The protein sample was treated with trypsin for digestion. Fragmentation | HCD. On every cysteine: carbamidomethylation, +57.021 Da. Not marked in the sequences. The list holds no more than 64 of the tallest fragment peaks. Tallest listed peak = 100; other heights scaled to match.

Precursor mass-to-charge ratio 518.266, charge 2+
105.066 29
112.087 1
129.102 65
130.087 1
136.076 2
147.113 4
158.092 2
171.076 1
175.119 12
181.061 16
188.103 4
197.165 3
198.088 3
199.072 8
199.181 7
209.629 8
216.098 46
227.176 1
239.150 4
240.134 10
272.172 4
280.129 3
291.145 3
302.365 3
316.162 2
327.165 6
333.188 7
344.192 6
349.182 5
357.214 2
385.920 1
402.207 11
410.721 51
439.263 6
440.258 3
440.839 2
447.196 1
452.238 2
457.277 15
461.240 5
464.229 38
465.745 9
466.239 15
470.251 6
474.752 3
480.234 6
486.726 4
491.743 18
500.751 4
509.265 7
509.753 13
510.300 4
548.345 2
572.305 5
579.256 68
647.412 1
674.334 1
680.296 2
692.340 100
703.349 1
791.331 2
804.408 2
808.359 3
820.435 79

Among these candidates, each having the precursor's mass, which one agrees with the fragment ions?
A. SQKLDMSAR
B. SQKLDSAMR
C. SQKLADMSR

Selected: A, SQKLDMSAR. Number of matched b and y ions: 13 for A, 11 for B and 9 for C.

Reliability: 0.99
Fragment assignments: 112.09 = immonium R-NH3, 158.09 = y1-NH3, 175.12 = y1, 188.10 = a2, 198.09 = b2-H2O, 199.07 = b2-NH3, 216.10 = b2, 316.16 = y3-NH3, 327.17 = b3-NH3, 333.19 = y3, 344.19 = b3, 357.21 = internal KLD, 402.21 = y7-NH3++, 410.72 = y7++, 439.26 = b4-H2O, 457.28 = b4, 464.23 = y4, 465.75 = y8-H2O++, 466.24 = y8-NH3++, 474.75 = y8++, 509.27 = precursor-H2O++, 509.75 = precursor-NH3++, 572.31 = b5, 579.26 = y5, 674.33 = y6-H2O, 692.34 = y6, 703.35 = b6, 820.44 = y7